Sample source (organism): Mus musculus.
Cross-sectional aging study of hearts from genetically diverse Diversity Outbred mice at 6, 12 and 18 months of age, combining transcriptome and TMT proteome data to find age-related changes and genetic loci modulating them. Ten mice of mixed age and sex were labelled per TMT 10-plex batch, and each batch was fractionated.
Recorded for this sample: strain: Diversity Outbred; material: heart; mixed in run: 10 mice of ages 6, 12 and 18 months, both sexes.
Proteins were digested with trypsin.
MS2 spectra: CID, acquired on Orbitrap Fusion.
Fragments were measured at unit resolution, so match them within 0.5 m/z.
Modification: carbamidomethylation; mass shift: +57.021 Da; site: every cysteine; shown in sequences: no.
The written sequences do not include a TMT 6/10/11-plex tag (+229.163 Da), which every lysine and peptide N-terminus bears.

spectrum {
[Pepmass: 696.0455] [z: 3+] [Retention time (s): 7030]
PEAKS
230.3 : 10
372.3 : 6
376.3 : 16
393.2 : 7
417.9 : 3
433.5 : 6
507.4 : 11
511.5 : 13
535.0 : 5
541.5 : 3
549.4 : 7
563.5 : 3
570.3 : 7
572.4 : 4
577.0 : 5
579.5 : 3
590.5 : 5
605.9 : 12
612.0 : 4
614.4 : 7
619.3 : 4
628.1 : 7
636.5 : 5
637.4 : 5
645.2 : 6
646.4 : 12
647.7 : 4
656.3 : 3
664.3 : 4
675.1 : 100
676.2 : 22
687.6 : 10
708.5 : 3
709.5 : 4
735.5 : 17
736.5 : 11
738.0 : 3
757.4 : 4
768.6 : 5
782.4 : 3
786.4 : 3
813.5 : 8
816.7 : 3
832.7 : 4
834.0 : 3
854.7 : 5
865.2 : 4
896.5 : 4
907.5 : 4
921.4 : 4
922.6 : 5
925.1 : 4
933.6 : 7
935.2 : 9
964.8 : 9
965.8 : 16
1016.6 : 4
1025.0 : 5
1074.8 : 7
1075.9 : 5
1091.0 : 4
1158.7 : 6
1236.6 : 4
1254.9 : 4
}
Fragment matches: none
Call: no confident match